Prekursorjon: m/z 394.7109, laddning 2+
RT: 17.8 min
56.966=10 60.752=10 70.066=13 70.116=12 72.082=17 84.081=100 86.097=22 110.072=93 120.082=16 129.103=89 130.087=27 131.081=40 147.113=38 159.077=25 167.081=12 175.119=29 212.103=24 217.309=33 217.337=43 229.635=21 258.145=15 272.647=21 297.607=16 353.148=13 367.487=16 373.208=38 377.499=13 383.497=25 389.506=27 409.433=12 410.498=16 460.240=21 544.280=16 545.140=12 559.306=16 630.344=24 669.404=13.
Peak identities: 70.07 -> immonium P, 72.08 -> immonium V, 84.08 -> immonium K-17, 129.10 -> y1-18, 130.09 -> y1-17, 131.08 -> a2, 147.11 -> y1, 159.08 -> b2, 212.10 -> b3-18, 258.15 -> y2-18, 373.21 -> y3, 460.24 -> y4, 559.31 -> y5, 630.34 -> y6
Ranking:
1. ASAVSPEK, probability 99%
Monoisotopic mass: 787.4076 Da
Protein match: Treacle protein (Tcof1, O08784)
Location: 1212-1219
Taxon: Mus musculus

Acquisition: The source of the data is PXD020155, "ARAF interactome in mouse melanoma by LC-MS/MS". The sample material stems from Mus musculus. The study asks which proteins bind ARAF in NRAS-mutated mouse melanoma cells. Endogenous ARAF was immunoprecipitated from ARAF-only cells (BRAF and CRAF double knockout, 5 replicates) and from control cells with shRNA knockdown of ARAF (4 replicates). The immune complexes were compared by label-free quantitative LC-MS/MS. Experimental condition: strain: NRAS-mutated mouse melanoma cells; material: cultured melanoma cells; medium: HAM F-12 with 10% fetal bovine serum; extract: anti-ARAF immunoprecipitation, on-bead tryptic digest. The protein sample was treated with trypsin for digestion. Fragmentation: HCD; instrument: Q Exactive HF-X.